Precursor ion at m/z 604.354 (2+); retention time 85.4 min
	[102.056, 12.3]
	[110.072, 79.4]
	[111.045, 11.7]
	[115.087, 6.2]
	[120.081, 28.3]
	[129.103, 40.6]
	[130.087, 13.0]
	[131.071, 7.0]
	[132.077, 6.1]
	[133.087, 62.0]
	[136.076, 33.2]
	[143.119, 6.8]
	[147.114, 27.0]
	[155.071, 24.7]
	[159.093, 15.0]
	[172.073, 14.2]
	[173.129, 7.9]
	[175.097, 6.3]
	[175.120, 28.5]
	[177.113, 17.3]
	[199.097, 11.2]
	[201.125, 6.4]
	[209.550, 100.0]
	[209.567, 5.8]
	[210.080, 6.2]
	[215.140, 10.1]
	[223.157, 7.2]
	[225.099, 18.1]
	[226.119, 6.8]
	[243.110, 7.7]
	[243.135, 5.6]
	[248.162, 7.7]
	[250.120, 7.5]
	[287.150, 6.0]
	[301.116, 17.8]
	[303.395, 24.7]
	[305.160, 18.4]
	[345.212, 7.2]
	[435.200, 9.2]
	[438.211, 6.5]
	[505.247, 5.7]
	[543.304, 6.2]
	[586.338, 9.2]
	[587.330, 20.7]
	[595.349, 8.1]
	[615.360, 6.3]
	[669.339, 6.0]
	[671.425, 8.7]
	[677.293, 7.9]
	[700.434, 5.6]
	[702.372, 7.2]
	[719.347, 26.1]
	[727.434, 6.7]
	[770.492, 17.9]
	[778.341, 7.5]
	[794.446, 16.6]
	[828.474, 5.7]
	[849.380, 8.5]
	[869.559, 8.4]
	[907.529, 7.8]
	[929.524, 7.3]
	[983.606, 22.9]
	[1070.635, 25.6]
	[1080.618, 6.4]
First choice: HSNVVINLVGR
Probability: 0.99
Close rivals: none in contention
Mods: none
Calculated mass: 1206.6833 Da
Share of listed intensity explained: 22%
Bond coverage: 6 of 10
Order not shown by the fragments: I6-G10
Matched peaks:
  110.072 immonium H
  175.120 y1
  225.099 b2
  438.211 b4
  595.349 prec-18^2
  671.425 y6
  770.492 y7
  869.559 y8
  983.606 y9
  1070.635 y10

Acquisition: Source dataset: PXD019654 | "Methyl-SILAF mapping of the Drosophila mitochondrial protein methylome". The sample was taken from Drosophila melanogaster. The protease here was trypsin. Ions fragmented via HCD.